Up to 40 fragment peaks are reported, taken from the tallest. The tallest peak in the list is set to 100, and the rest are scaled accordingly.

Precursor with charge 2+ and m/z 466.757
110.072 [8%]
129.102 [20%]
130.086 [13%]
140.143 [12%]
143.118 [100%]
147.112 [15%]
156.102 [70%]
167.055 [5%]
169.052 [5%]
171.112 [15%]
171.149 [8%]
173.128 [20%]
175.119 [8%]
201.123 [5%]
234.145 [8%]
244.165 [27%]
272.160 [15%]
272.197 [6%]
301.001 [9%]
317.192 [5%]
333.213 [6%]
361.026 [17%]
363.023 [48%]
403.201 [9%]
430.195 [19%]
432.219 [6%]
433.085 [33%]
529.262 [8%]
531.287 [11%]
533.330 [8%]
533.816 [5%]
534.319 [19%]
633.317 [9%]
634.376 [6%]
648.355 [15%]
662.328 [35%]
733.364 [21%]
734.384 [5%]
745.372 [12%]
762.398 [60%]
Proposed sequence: GINDK(+72.02)VSK (prob. 0.90)
Modifications: lactylation on K5
Elemental formula: C39H69N11O15
Matched intensity: 41%
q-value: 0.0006
Precursor neutral mass: 931.499 Da
Annotation:
ion	m/z
y1-H2O	129.102
y1-NH3	130.086
a2	143.118
y1	147.112
b2	171.112
y2	234.145
y3	333.213
NDK(+72.02) internal	430.195
NDK(+72.02)V internal	529.262
y4	533.330
y5	648.355
y6-NH3	745.372
y6	762.398

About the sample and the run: The sample derives from Frankliniella sp. BIOUG14947-G11. Whole thrips ground in liquid nitrogen, urea lysis, TCA precipitation, trypsin digestion, anti-L-lactyllysine antibody immunoaffinity enrichment; nanoLC reversed-phase C18, 60 min gradient, Orbitrap data-dependent MS/MS (HCD). The sample: material: whole insect; extract: anti-lactyllysine immunoaffinity enrichment. Digestion protease: trypsin. Fragmentation by HCD; spectra measured on Q Exactive HF.